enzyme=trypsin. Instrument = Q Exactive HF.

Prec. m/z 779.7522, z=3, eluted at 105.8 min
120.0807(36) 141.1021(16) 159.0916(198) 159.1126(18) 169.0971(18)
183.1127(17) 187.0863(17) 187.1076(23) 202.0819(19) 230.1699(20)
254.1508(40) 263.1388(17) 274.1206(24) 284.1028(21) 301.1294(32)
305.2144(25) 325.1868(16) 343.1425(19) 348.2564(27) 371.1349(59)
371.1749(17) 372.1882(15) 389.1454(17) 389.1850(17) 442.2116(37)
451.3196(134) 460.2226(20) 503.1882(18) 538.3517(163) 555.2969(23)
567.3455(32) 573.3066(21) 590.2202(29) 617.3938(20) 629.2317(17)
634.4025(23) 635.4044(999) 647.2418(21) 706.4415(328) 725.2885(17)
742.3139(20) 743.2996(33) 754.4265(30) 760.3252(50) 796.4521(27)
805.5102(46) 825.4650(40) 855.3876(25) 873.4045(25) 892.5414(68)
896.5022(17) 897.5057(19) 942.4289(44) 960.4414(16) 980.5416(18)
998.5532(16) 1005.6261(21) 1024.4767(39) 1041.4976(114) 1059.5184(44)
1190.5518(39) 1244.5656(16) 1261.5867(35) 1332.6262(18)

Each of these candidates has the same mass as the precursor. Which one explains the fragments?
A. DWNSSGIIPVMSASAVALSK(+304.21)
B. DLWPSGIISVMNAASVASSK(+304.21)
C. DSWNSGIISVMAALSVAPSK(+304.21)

The peptide is DSWNSGIISVMAALSVAPSK(+304.21) (C).

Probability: 99%
Matched peaks: 635.4044 is y(3); 706.4415 is y(4); 159.0916 is Imm-W; 538.3517 is y(2); 451.3196 is y(1); 1041.4976 is b(10)-H2O; 892.5414 is y(6); 371.1349 is b(3)-H2O; 760.3252 is b(7); 805.5102 is y(5); 942.4289 is b(9)-H2O; 1059.5184 is b(10); 1190.5518 is b(11); 1261.5867 is b(12); 743.2996 is b(7)-NH3; 301.1294 is int. WN; 590.2202 is b(5); 873.4045 is b(8); 305.2144 is tag ion; 274.1206 is int. SW; 187.1076 is int. SV; 1005.6261 is y(7); 647.2418 is b(6); 617.3938 is y(3)-H2O; 742.3139 is b(7)-H2O; 202.0819 is int. NS; 159.1126 is int. SV-CO; 1332.6262 is b(13); 169.0971 is int. AP; 503.1882 is b(4); 629.2317 is b(6)-H2O; 389.1850 is int. SVMA; 389.1454 is b(3); 141.1021 is int. AP-CO; 960.4414 is b(9); 1244.5656 is b(12)-NH3; 372.1882 is int. NSGI